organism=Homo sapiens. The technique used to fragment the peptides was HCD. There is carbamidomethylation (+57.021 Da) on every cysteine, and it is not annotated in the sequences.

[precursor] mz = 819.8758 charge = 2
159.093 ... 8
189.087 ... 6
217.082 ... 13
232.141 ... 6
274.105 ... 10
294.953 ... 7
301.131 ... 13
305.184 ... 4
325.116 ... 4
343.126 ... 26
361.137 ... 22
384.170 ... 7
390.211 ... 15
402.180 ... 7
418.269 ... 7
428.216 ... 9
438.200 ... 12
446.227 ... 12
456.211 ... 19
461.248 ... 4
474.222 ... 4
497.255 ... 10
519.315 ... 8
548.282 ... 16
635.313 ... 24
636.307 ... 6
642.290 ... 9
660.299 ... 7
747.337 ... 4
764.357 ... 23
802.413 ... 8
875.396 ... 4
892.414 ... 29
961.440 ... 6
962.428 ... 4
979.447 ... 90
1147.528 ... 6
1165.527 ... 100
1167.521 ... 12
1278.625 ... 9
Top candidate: SEGSIWSQESSAGTGR [99%]
Modifications: none
Formula: C66H103N21O28
Calculated monoisotopic mass: 1637.7281 Da
Matched intensity: 84%
Neutral mass: 1637.737 Da
Residues the ladder does not order: S1-E2, G13-T14, G15-R16
Ions assigned: 1165.527 y11, 979.447 y10, 892.414 y9, 343.126 b4-H2O, 635.313 y7, 764.357 y8, 361.137 b4, 456.211 b5-H2O, 548.282 y6, 390.211 y4, 217.082 b2, 438.200 y9-NH3(2+), 446.227 a5, 274.105 b3, 642.290 b6-H2O, 159.093 immonium W, 402.180 int(WSQ), 384.170 int(WSQ-H2O), 660.299 b6, 961.440 y10-H2O, 232.141 y2, 189.087 a2, 1147.528 y11-H2O, 461.248 y5, 747.337 b7, 875.396 b8, 474.222 b5, 962.428 y10-NH3